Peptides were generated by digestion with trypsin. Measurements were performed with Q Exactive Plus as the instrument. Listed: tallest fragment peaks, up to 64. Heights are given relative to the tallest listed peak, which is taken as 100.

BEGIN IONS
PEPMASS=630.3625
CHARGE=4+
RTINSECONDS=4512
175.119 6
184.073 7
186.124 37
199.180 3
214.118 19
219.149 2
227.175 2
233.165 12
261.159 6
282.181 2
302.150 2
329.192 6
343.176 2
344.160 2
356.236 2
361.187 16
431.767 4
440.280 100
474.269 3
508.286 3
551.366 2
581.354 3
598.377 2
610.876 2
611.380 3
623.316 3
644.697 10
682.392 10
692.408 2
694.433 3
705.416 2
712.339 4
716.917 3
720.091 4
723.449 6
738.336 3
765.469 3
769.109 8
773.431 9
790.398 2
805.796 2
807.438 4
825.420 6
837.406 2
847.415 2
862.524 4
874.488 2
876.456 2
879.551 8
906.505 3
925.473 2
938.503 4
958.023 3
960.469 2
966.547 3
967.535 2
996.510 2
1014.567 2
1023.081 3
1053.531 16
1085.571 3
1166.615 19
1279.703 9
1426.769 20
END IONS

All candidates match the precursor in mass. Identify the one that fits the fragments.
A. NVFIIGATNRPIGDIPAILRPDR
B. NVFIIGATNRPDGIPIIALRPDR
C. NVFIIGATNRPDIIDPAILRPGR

C (NVFIIGATNRPDIIDPAILRPGR). b and y ions matched: 11 for A, 12 for B and 17 for C.

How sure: 99%
Fragment annotation:
175.119 y1
186.124 a2
199.180 internal II-CO
214.118 b2
227.175 internal II
233.165 internal FI-CO
261.159 internal FI
282.181 internal PAI
329.192 y3
343.176 b3-H2O
344.160 b3-NH3
356.236 y6^2
361.187 b3
431.767 y8-NH3^2
440.280 y8^2
474.269 b4
551.366 internal PAILR
581.354 y5-NH3
598.377 y5
610.876 y11^2
611.380 y11^2 M+1
644.697 y18^3
682.392 y19^3
694.433 y6-NH3
716.917 y13^2
720.091 y20^3
765.469 y7-NH3
769.109 y21^3
862.524 y8-NH3
879.551 y8
958.023 y18-NH3^2
966.547 y18^2
1014.567 y19-NH3^2
1023.081 y19^2